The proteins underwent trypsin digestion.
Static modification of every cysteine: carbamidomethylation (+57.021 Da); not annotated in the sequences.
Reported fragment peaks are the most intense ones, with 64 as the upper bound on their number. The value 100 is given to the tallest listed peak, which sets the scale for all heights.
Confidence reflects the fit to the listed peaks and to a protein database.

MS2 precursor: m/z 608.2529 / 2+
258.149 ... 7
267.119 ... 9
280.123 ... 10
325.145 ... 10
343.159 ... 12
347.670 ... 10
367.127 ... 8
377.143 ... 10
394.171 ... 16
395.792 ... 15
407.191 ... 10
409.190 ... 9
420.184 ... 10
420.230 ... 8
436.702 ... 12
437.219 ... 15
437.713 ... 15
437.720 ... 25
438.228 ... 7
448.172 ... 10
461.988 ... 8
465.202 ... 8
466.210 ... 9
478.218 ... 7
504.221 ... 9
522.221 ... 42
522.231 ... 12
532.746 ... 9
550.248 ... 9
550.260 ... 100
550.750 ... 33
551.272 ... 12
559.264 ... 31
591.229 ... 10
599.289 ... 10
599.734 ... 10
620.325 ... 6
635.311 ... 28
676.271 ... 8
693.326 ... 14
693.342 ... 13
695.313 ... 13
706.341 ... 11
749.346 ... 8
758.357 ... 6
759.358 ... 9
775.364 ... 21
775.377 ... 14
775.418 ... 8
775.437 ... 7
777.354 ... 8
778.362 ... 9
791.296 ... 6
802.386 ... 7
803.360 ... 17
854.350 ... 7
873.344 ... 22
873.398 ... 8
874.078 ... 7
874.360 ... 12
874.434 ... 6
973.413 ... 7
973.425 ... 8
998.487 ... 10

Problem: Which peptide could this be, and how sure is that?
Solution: ENVS(+79.97)ALDMEK [confident, 99%]

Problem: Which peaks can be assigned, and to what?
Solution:
- y3, 407.191
- y4, 522.221
- y5, 635.311
- y6, 706.341
- y7, 873.344
- b3, 343.159
- y2-18, 258.149
- y4-18, 504.221
- y7-98, 775.364
- y8-98, 874.434
- y8-98(2+), 437.720
- b3-18, 325.145
- b6-18, 676.271
- b7-18, 791.296
- p-98(2+), 559.264
- p-17(2+), 599.734

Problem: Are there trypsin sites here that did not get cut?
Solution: None were missed.

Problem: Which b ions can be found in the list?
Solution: b3.